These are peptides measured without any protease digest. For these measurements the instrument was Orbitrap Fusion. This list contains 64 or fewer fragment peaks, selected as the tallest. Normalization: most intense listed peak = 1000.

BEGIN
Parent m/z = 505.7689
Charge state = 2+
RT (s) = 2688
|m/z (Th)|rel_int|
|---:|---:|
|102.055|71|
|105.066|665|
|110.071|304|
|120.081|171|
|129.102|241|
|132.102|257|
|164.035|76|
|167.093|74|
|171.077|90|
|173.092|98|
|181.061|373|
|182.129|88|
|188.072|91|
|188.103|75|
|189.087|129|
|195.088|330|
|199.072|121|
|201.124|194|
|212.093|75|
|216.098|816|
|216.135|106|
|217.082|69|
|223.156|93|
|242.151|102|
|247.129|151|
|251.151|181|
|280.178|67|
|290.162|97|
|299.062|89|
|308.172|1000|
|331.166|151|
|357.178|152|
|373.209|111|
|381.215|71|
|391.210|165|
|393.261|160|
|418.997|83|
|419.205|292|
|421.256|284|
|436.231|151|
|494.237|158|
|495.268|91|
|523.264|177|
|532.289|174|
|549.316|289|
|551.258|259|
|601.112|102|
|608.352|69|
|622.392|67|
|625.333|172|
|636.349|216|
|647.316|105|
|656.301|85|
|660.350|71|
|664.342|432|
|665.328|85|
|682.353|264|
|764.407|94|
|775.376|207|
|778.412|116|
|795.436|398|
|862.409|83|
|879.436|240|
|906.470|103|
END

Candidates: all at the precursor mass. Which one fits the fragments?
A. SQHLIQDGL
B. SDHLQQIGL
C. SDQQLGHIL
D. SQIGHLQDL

Answer: D

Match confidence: 0.99
Explained peaks: 110.071 Imm-H, 132.102 y1, 188.103 a2, 199.072 b2-NH3, 216.098 b2, 247.129 y2, 308.172 internal IGH, 357.178 y3-H2O, 421.256 internal IGHL, 436.231 internal QIGH, 494.237 internal HLQD, 495.268 a5, 523.264 b5, 608.352 a6, 625.333 y5, 636.349 b6, 664.342 y6-H2O, 665.328 y6-NH3, 682.353 y6, 764.407 b7, 778.412 y7-NH3, 795.436 y7, 862.409 b8-NH3, 879.436 b8, 906.470 y8-NH3